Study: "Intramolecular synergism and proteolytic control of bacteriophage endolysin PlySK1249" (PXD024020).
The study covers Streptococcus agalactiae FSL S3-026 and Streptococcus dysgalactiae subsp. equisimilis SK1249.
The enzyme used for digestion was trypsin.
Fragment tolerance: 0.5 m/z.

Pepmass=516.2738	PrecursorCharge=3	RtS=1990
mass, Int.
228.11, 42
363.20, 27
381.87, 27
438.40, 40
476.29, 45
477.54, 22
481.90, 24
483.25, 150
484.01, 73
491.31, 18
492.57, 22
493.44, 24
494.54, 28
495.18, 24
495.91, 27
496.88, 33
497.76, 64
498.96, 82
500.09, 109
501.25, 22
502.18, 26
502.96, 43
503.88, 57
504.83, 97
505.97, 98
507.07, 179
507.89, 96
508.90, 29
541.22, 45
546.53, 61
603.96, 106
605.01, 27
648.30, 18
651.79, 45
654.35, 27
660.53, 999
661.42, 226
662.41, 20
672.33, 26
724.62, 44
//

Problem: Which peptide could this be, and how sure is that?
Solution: VKLDSEINEDTRK
Confidence: 0.99
Also possible: none close

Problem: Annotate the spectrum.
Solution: 228.11 b2, 381.87 y6++, 483.25 y12+++, 502.96 y8++, 505.97 b9-H2O++, 603.96 y10++, 648.30 y5, 660.53 y11++, 672.33 b6, 724.62 y12++

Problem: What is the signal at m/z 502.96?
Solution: That peak, m/z 502.96, is y8++: the last 8 residues (EINEDTRK), charge 2+.

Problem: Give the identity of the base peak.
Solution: mz=660.53; ion=y11++; description=the last 11 residues (LDSEINEDTRK), charge 2+

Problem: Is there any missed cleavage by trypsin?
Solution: 2, after K2 and R12.

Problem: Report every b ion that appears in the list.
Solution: b2 and b6.